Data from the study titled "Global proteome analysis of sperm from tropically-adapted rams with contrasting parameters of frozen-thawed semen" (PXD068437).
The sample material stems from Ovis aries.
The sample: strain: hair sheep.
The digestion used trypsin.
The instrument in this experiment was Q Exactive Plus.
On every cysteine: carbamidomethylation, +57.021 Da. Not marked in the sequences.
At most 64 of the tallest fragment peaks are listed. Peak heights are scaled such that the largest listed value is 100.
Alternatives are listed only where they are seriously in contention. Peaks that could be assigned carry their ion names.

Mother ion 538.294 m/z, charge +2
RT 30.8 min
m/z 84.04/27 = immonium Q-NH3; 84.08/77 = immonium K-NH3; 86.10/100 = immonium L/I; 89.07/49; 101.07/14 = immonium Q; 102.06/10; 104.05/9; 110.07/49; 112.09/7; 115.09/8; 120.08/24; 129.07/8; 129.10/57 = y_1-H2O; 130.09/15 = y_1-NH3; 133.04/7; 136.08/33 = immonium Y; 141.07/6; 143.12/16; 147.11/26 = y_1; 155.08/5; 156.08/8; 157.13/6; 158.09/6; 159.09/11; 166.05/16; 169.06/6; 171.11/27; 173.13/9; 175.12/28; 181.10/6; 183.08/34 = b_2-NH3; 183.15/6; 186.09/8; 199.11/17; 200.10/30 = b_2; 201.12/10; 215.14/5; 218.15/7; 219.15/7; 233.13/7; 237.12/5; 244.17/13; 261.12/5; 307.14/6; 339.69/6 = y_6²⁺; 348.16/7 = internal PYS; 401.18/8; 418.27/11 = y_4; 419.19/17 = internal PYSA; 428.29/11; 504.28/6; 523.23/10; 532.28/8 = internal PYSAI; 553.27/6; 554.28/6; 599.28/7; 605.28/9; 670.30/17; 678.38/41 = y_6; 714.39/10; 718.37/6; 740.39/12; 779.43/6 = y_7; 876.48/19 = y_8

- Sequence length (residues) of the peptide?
  10 residues in total.

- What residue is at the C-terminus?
  Lysine, symbol K.

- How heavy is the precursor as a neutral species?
  1074.573 Da; that is (m/z − 1.00728) times 2.

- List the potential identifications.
  AQPTPYSAIK - confident